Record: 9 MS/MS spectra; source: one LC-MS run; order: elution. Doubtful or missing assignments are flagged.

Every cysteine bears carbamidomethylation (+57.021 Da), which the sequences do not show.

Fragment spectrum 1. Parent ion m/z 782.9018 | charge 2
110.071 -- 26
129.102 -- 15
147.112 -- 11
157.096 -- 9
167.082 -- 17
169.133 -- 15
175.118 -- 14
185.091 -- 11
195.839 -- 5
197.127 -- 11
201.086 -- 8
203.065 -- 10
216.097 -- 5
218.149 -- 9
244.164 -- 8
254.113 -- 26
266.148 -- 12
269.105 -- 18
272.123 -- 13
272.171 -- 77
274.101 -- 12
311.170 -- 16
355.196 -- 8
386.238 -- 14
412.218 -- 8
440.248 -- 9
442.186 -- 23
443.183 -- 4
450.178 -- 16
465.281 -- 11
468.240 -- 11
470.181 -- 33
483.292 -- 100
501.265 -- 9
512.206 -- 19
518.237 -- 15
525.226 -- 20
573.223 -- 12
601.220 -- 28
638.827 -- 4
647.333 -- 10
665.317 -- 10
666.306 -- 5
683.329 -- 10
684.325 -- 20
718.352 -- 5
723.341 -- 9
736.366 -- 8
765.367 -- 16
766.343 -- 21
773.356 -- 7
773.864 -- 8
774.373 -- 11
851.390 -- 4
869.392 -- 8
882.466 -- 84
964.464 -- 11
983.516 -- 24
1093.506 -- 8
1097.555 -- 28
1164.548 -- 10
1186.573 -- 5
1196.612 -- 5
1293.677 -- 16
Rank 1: PSSPVNTPSSQPPAAK
Confidence: 0.99
Alternatives: none
Mods: none; Molecular formula: C67H109N19O24; From protein: Protein enabled homolog (Enah, Q03173); Species: Mus musculus
Fragment matches:
ion	m/z
y1 +K	147.112
y2 +A	218.149
y4 +PA	386.238
y5 +P	483.292
y9	882.466
y10 +T	983.516
y11 +N	1097.555
y12 +V	1196.612
y13 +P	1293.677
y13^2	647.333
b2 +PS	185.091
b3 +S	272.123
b5 +PV	468.240
b7 +NT	683.329
y1-H2O	129.102
y13-NH3^2	638.827
b2-H2O	167.082
b3-H2O	254.113
b7-H2O	665.317
b7-NH3	666.306
a2	157.096
a5	440.248
internal PV-CO	169.133
internal PV	197.127
internal NT	216.097
internal PPA	266.148
internal PVN	311.170
internal PVNT	412.218

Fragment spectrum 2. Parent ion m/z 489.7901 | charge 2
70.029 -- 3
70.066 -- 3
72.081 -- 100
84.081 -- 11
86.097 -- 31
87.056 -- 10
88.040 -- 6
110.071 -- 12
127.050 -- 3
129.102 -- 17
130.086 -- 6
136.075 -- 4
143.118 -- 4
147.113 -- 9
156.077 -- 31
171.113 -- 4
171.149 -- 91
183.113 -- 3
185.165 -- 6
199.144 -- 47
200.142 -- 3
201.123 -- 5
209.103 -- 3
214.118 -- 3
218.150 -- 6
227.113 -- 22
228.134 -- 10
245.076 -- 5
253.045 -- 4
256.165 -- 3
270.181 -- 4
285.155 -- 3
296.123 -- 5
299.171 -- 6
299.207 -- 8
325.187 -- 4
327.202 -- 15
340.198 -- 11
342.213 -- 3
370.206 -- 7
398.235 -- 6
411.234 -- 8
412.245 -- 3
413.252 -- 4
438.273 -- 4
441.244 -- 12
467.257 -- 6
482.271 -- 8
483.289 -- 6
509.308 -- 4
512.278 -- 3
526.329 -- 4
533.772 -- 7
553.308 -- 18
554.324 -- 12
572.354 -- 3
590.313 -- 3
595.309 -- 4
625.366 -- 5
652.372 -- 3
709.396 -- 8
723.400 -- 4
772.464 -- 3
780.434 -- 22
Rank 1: VVAGVAAALAH
Confidence: 0.99
Alternatives: none
Mods: none; Molecular formula: C44H75N13O12
Fragment matches:
ion	m/z
y1 +H	156.077
y2 +A	227.113
y3 +L	340.198
y4 +A	411.234
y5 +A	482.271
y6 +A	553.308
y7 +V	652.372
y8 +G	709.396
y9 +A	780.434
b2 +VV	199.144
b3 +A	270.181
b4 +G	327.202
y2-H2O	209.103
a2	171.149
a4	299.207
internal VA-CO	143.118
internal VA	171.113
internal AAA	214.118
internal VAG	228.134
internal AAL	256.165
internal AGVA	299.171
imm. V	72.081
imm. L/I	86.097
imm. H	110.071

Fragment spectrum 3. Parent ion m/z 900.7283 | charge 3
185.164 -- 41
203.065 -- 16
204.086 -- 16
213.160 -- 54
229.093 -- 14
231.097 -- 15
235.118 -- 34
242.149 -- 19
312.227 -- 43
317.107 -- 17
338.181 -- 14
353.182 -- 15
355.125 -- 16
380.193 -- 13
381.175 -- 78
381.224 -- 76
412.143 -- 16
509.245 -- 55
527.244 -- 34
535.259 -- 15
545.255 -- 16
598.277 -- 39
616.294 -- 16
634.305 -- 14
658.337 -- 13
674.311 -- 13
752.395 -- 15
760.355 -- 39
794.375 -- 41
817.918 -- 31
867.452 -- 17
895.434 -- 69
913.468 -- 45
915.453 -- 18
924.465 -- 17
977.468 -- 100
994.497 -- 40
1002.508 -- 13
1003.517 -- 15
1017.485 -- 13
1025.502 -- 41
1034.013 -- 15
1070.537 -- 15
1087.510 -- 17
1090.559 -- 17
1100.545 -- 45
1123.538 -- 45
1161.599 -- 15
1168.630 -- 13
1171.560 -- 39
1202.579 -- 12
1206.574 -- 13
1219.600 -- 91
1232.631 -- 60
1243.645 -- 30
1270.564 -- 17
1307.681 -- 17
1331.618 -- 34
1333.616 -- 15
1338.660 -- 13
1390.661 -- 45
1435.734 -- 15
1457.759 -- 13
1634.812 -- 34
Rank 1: EENGSQLYTTNMCAGQYEELPHK isolated at M+1
Confidence: 0.85
Alternatives: none
Mods: only the fixed ones; Molecular formula: C113H171N31O42S2; From protein: Metabotropic glycine receptor (Gpr158, Q8C419); Species: Mus musculus
Fragment matches:
ion	m/z
y3 +PHK	381.224
y6 +EEL	752.395
y7 +Y	915.453
y9 +GQ	1100.545
y10 +A	1171.560
y11 +C	1331.618
y8-H2O	1025.502
b3-H2O	355.125
b4-H2O	412.143
a2	231.097

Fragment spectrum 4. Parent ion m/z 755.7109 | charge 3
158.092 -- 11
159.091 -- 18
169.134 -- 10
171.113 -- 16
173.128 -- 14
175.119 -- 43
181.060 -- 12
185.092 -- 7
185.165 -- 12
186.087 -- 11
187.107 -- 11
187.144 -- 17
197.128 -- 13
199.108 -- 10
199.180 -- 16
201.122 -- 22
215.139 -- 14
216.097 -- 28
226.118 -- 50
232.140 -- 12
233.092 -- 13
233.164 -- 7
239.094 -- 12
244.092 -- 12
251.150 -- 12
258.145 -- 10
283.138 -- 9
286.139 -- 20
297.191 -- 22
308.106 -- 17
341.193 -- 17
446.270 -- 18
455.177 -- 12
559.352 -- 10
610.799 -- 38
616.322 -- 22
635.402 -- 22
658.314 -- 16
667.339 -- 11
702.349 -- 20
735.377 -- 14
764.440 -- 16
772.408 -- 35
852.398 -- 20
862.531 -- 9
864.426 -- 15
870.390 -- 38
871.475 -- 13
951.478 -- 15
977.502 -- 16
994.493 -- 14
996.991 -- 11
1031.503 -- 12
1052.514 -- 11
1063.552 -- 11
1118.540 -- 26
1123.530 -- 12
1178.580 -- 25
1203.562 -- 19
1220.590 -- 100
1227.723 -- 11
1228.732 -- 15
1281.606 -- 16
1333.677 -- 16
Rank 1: SQTTDDLGLLPEDDEPHLLR isolated at M+1
Confidence: 0.90
Alternatives: none
Mods: none; Molecular formula: C96H154N26O37
Fragment matches:
ion	m/z
y1 +R	175.119
y5	635.402
y6 +E	764.440
y8 +DD	994.493
y9 +E	1123.530
y10 +P	1220.590
y10^2	610.799
y11 +L	1333.677
y11^2	667.339
b2 +SQ	216.097
y1-NH3	158.092
y10-NH3	1203.562
internal DLG	286.139

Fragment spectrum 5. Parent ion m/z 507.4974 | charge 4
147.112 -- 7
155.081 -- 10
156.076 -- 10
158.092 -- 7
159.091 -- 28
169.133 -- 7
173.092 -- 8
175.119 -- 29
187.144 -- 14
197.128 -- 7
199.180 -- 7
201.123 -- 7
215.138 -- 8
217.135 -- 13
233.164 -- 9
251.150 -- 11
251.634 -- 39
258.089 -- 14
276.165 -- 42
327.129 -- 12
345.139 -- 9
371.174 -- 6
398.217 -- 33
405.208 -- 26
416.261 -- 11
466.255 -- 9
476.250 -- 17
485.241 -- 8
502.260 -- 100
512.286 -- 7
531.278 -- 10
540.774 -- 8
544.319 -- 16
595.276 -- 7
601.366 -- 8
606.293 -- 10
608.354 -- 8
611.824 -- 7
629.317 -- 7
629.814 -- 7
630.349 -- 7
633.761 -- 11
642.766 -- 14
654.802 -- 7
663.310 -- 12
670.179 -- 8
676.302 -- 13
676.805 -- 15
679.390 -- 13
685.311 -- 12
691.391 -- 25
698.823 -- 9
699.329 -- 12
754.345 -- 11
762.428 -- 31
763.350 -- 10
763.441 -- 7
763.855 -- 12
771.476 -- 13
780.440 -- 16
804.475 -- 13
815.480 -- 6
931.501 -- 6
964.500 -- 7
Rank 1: EANMEGIVTIMGLKPETR plus a potassium ion in place of a proton (+37.956 Da), site not determined
Confidence: 0.40
Alternatives: none
Fragment matches:
ion	m/z
y1 +R	175.119
y2 +T	276.165
y3 +E	405.208
y4 +P	502.260
y4^2	251.634
y5 +K	630.349
y8 +MGL	931.501
y8^2	466.255
y12^2	679.390
b6	670.179
b14^2	763.350
y1-NH3	158.092
b14-H2O^2	754.345
b14^2 13C	763.855

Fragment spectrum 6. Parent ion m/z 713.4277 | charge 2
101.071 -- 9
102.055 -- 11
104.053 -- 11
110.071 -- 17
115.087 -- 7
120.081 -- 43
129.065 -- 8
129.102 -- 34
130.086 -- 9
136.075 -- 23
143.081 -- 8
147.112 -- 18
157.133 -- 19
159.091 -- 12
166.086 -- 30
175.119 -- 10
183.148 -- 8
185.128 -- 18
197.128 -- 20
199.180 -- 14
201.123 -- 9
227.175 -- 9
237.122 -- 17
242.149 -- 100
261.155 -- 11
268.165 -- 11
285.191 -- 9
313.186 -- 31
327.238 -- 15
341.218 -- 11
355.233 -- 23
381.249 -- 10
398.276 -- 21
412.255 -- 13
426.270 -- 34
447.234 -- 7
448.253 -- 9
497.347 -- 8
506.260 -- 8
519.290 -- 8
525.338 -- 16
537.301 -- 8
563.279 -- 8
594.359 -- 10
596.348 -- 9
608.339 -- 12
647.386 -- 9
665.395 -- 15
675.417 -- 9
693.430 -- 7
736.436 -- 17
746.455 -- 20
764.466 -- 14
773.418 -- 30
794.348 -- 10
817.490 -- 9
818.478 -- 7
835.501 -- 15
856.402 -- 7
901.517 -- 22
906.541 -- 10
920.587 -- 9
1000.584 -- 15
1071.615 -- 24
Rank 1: GALLAVKPLGPTAAF
Confidence: 0.99
Alternatives: none
Mods: none; Molecular formula: C68H112N16O17; From protein: Phosphatidylinositol 4-phosphate 5-kinase type-1 gamma (Pip5k1c, O70161); Species: Mus musculus
Fragment matches:
ion	m/z
y1 +F	166.086
y2 +A	237.122
y5 +PTA	506.260
y6 +G	563.279
y8 +PL	773.418
y9 +K	901.517
y10 +V	1000.584
y11 +A	1071.615
b2 +GA	129.065
b3 +L	242.149
b4 +L	355.233
b5 +A	426.270
b6 +V	525.338
b10	920.587
a2	101.071
a4	327.238
a5	398.276
a6	497.347
internal PLG	268.165
internal PLGPTA	537.301
imm. F	120.081

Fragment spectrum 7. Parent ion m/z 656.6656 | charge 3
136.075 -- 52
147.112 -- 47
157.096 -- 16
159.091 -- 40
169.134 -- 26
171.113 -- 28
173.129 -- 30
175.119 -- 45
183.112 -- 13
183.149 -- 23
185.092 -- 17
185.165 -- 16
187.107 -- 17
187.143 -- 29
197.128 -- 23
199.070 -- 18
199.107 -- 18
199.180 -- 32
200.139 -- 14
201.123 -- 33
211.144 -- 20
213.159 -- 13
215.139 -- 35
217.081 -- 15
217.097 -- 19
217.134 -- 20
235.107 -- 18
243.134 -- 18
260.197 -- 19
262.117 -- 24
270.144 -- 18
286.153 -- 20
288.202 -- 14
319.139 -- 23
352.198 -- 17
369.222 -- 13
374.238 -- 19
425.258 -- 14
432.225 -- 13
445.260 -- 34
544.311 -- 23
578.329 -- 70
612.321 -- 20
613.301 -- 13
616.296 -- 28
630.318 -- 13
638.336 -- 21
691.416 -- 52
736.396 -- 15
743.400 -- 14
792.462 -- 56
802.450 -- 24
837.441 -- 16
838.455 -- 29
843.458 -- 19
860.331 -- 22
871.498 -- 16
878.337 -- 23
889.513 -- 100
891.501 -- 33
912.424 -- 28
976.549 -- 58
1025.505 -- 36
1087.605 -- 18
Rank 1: FNGEDVDTISPTLGFNIK isolated at M+1
Confidence: 0.99
Alternatives: none
Mods: none; Molecular formula: C88H135N21O30; From protein: ADP-ribosylation factor-like protein 2 (Arl2, Q9D0J4); Species: Mus musculus
Fragment matches:
ion	m/z
y1 +K	147.112
y2 +I	260.197
y3 +N	374.238
y5 +GF	578.329
y6 +L	691.416
y7 +T	792.462
y8 +P	889.513
y8^2	445.260
y9 +S	976.549
b2 +FN	262.117
b3 +G	319.139
y8-H2O	871.498
b8-H2O	860.331
internal LGFN	432.225

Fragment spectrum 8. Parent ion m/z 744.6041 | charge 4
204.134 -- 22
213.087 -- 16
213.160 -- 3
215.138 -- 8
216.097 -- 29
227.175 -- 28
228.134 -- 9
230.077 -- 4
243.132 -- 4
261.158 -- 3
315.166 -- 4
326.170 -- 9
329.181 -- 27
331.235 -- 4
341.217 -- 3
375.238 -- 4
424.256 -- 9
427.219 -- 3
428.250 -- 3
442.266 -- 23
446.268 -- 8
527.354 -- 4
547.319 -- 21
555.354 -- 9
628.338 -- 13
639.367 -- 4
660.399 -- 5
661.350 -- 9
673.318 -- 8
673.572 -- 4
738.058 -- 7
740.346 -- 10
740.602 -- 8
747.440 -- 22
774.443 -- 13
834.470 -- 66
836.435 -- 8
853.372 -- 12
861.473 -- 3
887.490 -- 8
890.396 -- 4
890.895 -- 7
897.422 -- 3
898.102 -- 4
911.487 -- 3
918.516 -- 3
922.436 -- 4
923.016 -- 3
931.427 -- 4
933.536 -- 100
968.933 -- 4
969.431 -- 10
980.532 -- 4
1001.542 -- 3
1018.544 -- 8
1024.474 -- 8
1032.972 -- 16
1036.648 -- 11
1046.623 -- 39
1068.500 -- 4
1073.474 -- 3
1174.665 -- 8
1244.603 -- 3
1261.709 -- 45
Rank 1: GDIPDLTQAPSSLMETLEQHLNTLEGK and a calcium ion in place of two protons (+37.947 Da), position not fixed by the fragments
Confidence: 0.40
Alternatives: none
Fragment matches:
ion	m/z
y2 +GK	204.134
y4 +LE	446.268
y5 +T	547.319
y6 +N	661.350
y7 +L	774.443
y8 +H	911.487
y15^2	897.422
y18^2 +PSS	1032.972
y19^2 +A	1068.500
y24^4	673.318
y3-H2O	315.166
y4-H2O	428.250
y18-NH3^2	1024.474
p-NH3^4	740.346
y24^4 13C	673.572
p-NH3^4 13C	740.602

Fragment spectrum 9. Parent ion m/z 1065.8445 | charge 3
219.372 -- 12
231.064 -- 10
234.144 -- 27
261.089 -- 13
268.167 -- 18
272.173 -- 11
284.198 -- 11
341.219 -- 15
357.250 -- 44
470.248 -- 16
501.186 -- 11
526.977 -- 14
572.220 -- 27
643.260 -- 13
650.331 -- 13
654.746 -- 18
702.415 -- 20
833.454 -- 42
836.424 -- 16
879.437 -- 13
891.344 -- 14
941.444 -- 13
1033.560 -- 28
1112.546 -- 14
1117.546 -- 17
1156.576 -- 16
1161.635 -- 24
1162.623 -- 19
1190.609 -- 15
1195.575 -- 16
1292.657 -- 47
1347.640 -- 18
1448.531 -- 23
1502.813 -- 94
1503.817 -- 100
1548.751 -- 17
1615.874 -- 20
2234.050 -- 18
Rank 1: AMEGLGM[Oxidation]DEGDGEASILPIMQSIMQNLLSK isolated at M+1
Confidence: 0.45
Alternatives: AM[Oxidation]EGLGMDEGDGEASILPIMQSIMQNLLSK isolated at M+1 (confidence 0.45)
Localization is not certain.
From protein: Peroxisomal biogenesis factor 19 (Pex19, Q8VCI5); Species: Mus musculus
Fragment matches, taking the likeliest candidate:
ion	m/z
y2 +SK	234.144
y6	702.415
y7 +M	833.454
y9 +SI	1033.560
y10 +Q	1161.635
y11 +M	1292.657
y13 +PI	1502.813
y14 +L	1615.874
b15-H2O	1448.531
internal NLL	341.219
y13 13C	1503.817

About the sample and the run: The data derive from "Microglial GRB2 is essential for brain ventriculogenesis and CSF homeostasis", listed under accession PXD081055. The sample comes from Mus musculus. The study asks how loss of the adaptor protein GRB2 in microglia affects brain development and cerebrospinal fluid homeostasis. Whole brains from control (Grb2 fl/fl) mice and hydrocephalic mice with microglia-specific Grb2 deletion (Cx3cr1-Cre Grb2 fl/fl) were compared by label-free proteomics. Sample conditions: material: whole brain; genotype: microglia-specific Grb2 knockout (Cx3cr1-Cre Grb2 fl/fl); health: hydrocephalus. Enzymatic digestion was performed using trypsin. For these measurements the instrument was Q Exactive Plus and fragmentation was done by HCD.